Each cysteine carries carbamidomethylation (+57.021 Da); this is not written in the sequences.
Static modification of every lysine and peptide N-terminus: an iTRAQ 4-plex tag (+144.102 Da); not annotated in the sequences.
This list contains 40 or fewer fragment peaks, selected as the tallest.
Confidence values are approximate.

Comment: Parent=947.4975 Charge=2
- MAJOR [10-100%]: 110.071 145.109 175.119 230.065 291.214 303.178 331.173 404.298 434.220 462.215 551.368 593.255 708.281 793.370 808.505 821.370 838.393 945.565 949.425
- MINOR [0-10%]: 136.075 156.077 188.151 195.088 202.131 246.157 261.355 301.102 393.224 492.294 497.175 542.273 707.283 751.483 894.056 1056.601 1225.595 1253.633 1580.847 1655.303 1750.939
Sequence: GEMMDLQHGSLFLK - very high, 99%
Mass error: +3.8 ppm; Intensity explained: 77%; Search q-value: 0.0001; Species: Mus musculus; Order not shown by the fragments: S10-L11
Fragment assignments: 291.21 y1, 404.30 y2, 551.37 y3, 751.48 y5, 808.51 y6, 945.57 y7, 202.13 b1, 331.17 b2, 462.22 b3, 593.26 b4, 708.28 b5, 821.37 b6, 949.43 b7, 1056.60 y8-NH3, 303.18 a2, 434.22 a3, 793.37 a6, 195.09 int HG, 110.07 immonium H, 145.11 tag ion

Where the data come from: The biological source of the sample is Mus musculus. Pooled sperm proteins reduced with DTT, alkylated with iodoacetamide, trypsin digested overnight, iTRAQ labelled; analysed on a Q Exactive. Recorded for this sample: material: sperm; itraq mix: Cmtm4 knockout and wild type. Protease: trypsin. Mass spectrometer used: Q Exactive.